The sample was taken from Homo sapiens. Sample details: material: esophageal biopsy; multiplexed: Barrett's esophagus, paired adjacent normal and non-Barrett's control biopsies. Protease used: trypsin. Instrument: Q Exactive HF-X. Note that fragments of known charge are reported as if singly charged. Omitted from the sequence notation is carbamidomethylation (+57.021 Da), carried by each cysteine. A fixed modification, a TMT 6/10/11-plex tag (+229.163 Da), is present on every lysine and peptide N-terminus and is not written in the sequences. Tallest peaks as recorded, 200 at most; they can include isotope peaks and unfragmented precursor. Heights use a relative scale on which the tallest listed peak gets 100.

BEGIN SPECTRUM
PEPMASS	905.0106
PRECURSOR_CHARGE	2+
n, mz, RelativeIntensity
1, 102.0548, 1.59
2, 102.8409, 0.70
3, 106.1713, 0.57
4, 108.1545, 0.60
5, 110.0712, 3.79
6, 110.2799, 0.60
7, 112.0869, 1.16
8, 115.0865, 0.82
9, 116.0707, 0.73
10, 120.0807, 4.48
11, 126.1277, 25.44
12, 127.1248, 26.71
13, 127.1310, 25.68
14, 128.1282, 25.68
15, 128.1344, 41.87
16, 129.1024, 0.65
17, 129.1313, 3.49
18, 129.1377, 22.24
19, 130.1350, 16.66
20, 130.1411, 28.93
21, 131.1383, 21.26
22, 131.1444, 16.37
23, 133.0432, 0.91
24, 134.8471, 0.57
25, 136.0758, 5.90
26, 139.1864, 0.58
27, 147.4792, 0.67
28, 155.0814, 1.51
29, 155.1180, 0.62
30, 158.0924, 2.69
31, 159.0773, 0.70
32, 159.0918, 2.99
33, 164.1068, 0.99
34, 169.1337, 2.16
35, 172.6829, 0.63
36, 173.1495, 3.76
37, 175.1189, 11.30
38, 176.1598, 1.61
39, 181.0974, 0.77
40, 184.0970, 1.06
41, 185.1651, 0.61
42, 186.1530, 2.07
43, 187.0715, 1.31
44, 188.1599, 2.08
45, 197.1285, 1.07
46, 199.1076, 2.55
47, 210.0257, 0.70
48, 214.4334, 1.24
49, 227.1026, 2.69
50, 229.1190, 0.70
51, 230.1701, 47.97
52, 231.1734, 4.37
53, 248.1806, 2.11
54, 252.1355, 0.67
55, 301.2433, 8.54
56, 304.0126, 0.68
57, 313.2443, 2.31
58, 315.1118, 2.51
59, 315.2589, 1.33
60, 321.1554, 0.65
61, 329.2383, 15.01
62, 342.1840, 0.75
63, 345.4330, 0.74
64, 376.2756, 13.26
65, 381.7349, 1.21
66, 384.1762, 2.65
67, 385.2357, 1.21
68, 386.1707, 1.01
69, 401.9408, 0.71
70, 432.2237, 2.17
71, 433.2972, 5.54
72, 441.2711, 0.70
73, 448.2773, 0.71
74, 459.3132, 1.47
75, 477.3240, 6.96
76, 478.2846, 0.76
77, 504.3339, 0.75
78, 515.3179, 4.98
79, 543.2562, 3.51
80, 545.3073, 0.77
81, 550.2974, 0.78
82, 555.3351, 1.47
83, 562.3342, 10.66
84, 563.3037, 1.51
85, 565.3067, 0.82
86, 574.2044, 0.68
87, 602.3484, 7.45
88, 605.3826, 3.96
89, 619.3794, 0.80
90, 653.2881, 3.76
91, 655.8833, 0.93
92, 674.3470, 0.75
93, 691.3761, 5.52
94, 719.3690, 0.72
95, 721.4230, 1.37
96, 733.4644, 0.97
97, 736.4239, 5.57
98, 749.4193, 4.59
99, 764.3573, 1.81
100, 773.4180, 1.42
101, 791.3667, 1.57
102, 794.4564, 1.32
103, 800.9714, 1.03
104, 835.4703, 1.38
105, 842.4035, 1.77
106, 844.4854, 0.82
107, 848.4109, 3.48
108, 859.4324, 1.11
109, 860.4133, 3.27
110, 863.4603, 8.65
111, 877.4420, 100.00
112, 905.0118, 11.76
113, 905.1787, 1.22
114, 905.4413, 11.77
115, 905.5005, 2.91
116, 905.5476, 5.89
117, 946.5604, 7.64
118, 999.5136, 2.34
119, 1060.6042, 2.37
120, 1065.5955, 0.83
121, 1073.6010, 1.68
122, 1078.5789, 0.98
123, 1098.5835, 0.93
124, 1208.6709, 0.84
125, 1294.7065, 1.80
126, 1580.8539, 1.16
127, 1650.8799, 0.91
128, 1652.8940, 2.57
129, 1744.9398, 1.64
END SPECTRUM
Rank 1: VWSFNPIMQTK [0.99]
Modified residues: only the fixed ones | Monoisotopic mass: 1808.0061 Da | From protein: WD repeat-containing protein 91 (WDR91, A4D1P6) | Protein positions: 434-444 | Order not fixed by the main ion series: P6-I7
Assigned peaks: {"376.2756": "y1", "477.3240": "y2", "605.3826": "y3", "736.4239": "y4", "946.5604": "y6", "1060.6042": "y7", "1294.7065": "y9", "329.2383": "b1", "515.3179": "b2", "602.3484": "b3", "749.4193": "b4", "863.4603": "b5", "1073.6010": "b7", "459.3132": "y2-H2O", "301.2433": "a1", "721.4230": "a4", "835.4703": "a5", "905.0118": "prec++", "342.1840": "int(PIM)", "120.0807": "Imm-F", "159.0918": "Imm-W", "230.1701": "tag ion", "126.1277": "tag reporter", "127.1248": "tag reporter", "127.1310": "tag reporter", "128.1282": "tag reporter", "128.1344": "tag reporter", "129.1313": "tag reporter", "129.1377": "tag reporter", "130.1350": "tag reporter", "130.1411": "tag reporter", "131.1383": "tag reporter", "131.1444": "tag reporter", "231.1734": "tag ion M+1"}